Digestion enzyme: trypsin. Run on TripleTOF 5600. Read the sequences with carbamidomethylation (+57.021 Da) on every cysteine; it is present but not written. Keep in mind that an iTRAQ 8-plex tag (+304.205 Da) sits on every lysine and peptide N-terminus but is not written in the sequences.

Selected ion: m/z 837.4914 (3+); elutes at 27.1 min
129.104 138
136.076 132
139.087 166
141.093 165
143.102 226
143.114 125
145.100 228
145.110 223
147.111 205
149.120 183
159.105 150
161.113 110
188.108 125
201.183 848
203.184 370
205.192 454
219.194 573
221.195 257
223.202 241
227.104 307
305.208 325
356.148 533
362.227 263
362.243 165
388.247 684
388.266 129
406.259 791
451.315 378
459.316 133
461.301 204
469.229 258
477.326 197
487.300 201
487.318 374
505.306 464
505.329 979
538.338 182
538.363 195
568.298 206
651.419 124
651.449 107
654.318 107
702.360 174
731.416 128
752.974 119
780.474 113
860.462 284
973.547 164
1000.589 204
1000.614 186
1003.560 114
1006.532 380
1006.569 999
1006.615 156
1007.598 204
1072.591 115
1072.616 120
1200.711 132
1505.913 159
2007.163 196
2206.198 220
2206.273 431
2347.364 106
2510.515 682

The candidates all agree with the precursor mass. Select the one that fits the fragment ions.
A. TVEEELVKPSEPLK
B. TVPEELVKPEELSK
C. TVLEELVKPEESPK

B fits best. Matching b and y ions: 3 for A, 9 for B and 3 for C.

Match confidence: 99%
Peak assignments: 406.259 b1, 451.315 y1, 469.229 internal PEEL, 477.326 a2, 487.318 b2-18, 505.329 b2, 568.298 internal PEELV, 731.416 b4, 780.474 y4, 860.462 b5, 973.547 b6, 1000.589 internal PEELVK, 1006.569 y6, 1072.616 b7